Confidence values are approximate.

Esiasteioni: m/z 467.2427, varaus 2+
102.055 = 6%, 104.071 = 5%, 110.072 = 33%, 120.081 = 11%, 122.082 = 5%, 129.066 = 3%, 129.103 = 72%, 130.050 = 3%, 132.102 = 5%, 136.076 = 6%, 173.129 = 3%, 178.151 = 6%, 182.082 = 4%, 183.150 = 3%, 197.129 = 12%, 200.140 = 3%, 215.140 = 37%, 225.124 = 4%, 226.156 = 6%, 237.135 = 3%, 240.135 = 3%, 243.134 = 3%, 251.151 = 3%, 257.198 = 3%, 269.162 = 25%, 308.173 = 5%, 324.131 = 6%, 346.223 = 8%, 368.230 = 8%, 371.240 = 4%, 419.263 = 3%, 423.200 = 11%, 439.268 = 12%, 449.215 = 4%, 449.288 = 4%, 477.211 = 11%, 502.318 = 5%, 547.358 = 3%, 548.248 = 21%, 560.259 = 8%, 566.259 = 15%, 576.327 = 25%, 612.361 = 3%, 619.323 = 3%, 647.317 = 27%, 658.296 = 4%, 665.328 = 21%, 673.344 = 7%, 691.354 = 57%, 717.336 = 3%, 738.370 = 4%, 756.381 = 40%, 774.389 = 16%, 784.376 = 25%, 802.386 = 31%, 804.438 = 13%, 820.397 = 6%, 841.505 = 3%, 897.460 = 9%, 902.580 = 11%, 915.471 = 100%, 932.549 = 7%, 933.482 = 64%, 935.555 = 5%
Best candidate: EIDHAVHL (99%)
Modified residues: none
Chemical formula: C41H64N12O13
Calculated mass: 932.4716 Da
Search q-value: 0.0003
Peak assignments:
102.055: a1
110.072: immonium H
132.102: y1
215.140: a2
225.124: b2-H2O
237.135: VH internal
243.134: b2
251.151: y2-H2O
269.162: y2
308.173: HAV internal
324.131: DHA internal
368.230: y3
423.200: DHAV internal
439.268: y4
477.211: b4-H2O
548.248: b5-H2O
566.259: b5
576.327: y5
647.317: b6-H2O
665.328: b6
673.344: y6-H2O
691.354: y6
774.389: a7
784.376: b7-H2O
802.386: b7
804.438: y7
933.482: p

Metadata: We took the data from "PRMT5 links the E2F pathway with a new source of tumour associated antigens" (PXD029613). The biological material was derived from Homo sapiens. Conditions of this sample: strain: HCT116; material: colon cancer cells. Keep in mind that nobody digested this sample with a protease before measuring it. Source instrument: Orbitrap Fusion Lumos.